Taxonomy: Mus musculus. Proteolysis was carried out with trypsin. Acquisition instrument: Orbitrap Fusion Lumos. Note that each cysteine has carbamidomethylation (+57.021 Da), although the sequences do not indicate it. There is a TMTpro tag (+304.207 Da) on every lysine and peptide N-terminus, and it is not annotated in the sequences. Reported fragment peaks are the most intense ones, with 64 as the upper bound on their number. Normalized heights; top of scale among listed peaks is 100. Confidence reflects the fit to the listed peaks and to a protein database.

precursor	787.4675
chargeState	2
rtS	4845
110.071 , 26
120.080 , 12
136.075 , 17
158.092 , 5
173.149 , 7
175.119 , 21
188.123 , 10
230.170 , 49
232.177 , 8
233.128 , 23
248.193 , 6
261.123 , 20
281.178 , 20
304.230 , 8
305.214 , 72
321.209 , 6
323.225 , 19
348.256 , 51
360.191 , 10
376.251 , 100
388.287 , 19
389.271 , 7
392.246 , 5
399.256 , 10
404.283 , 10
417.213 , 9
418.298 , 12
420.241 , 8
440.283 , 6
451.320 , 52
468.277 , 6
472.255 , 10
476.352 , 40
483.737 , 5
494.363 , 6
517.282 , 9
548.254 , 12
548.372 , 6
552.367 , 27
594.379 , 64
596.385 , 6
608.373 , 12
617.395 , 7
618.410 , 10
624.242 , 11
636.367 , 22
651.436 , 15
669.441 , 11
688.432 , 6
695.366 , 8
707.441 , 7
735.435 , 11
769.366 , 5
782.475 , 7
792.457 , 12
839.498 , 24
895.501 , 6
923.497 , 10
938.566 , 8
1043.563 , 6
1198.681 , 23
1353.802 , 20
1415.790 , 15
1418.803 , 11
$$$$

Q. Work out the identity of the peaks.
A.
| m/z | ion |
|---|---|
| 451.320 | y1 +K |
| 552.367 | y2 +T |
| 651.436 | y3 +V |
| 782.475 | y4 +M |
| 839.498 | y5 +G |
| 938.566 | y6 +V |
| 1198.681 | y8 +PY |
| 376.251 | b1 +A |
| 636.367 | b3 +PY |
| 735.435 | b4 +V |
| 792.457 | b5 +G |
| 923.497 | b6 +M |
| 348.256 | a1 |
| 608.373 | a3 |
| 707.441 | a4 |
| 895.501 | a6 |
| 360.191 | int. PYV |
| 417.213 | int. PYVG |
| 548.254 | int. PYVGM |
| 136.075 | Imm-Y |
| 305.214 | intact tag |

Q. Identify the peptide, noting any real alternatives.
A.
1. APYVGMVTK | 99%

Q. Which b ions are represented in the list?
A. b1, b3, b4, b5 and b6.

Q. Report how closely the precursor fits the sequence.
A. The mass error is +0.6 ppm, as the calculated m/z is 787.4670.